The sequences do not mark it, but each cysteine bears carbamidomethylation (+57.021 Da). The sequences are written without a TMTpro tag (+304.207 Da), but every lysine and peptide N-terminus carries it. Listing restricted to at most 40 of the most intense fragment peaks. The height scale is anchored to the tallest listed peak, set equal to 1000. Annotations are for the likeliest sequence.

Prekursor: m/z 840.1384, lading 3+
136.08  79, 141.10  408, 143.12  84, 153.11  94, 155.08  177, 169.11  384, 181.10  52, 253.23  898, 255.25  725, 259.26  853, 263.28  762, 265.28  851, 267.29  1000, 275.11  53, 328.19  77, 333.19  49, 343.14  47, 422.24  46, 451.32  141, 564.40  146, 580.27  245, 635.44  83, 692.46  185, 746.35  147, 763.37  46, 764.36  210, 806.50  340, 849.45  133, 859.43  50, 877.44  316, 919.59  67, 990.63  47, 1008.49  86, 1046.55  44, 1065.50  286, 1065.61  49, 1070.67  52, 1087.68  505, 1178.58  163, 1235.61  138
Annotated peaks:
451.32,y1 +K
564.40,y2 +L
635.44,y3 +A
692.46,y4 +G
806.50,y5 +N
919.59,y6 +I
990.63,y7 +A
1087.68,y8 +P
580.27,b2 +CD
764.36,b4 +PS
877.44,b5 +I
1008.49,b6 +M
1065.50,b7 +G
1178.58,b8 +I
1235.61,b9 +G
1070.67,y8-NH3
746.35,b4-H2O
859.43,b5-H2O
849.45,a5
Candidate: CDPSIMGIGPVPAINGALK
Match confidence: 99%
Elemental formula: C99[13C]14H190N24[15N]4O31S2
Bond coverage: 15 of 18
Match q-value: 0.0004
Neutral mass: 2517.393 Da

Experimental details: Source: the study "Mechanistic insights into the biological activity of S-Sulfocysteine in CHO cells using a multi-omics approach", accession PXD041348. This sample is of Cricetulus griseus origin. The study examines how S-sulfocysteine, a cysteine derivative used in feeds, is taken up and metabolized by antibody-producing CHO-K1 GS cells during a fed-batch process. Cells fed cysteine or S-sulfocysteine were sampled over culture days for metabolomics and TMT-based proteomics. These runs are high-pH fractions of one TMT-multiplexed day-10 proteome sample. Digestion protease: trypsin. Instrument | timsTOF Pro.